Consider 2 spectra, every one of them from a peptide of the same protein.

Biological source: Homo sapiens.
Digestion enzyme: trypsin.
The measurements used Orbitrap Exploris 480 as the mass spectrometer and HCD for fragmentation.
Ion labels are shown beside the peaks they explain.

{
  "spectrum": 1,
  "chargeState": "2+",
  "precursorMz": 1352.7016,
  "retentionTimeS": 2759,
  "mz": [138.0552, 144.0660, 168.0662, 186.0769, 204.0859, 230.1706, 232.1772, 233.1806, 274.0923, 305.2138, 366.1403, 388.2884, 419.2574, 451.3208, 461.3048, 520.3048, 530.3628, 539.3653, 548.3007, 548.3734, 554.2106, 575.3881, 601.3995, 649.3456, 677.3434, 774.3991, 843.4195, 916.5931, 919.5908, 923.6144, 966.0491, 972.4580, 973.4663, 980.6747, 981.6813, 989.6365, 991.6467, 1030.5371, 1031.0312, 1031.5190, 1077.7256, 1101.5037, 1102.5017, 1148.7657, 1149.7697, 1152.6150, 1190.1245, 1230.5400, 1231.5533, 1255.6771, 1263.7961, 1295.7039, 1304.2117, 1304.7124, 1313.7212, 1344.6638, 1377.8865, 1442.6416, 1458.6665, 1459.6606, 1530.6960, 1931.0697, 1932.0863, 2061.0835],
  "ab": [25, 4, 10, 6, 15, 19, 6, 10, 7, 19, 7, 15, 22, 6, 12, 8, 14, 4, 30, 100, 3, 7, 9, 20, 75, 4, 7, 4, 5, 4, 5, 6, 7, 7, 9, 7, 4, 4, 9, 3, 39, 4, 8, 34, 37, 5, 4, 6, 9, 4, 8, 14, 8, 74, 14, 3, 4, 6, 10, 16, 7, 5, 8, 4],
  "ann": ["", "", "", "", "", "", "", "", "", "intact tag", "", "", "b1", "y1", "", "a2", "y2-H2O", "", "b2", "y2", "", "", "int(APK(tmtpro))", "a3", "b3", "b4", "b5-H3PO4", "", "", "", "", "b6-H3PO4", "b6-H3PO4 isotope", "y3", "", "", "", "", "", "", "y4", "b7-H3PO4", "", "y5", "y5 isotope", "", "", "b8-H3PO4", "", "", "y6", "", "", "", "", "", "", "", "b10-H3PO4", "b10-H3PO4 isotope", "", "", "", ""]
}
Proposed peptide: (tmtpro)-NEEPS(ph)EEEIDAPK(tmtpro)PK(tmtpro)
Estimated confidence: confident, 99%
Other possibilities: none found

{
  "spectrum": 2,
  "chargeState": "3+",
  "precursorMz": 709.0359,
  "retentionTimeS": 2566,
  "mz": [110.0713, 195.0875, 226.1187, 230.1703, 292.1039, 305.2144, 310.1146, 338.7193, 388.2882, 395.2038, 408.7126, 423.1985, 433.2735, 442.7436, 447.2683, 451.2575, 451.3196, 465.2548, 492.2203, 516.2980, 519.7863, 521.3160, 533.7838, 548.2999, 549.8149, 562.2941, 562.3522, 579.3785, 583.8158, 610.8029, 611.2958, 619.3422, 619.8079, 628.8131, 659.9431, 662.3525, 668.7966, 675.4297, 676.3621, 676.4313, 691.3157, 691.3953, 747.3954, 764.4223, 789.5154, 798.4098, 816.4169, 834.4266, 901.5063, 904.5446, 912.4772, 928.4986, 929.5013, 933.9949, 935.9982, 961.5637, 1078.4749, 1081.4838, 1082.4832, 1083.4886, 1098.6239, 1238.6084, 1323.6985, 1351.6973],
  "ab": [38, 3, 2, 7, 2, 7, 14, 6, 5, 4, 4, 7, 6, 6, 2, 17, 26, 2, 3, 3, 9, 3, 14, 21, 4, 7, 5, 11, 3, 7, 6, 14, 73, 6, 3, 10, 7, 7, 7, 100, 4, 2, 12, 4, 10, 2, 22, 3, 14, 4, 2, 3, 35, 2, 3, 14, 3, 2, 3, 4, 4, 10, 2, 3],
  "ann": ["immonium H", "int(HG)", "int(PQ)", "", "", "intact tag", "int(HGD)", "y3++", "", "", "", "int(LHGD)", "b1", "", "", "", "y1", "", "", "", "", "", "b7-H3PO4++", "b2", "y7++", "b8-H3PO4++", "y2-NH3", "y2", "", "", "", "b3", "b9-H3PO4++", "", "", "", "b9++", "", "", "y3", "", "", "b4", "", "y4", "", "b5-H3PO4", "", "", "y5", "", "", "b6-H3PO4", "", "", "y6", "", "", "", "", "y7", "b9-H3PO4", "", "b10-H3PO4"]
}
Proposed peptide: (tmtpro)-QDAQS(ph)LHGDIPQK(tmtpro)
Estimated confidence: confident, 99%
Other possibilities: none found

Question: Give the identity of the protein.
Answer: Nucleolar RNA helicase 2 (DDX21, Q9NR30).

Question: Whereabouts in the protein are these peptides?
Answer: NEEPSEEEIDAPKPK (117-131), QDAQSLHGDIPQK (462-474).

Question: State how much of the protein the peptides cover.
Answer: Of the 783 residues in the protein, the peptides cover 28, or 4%.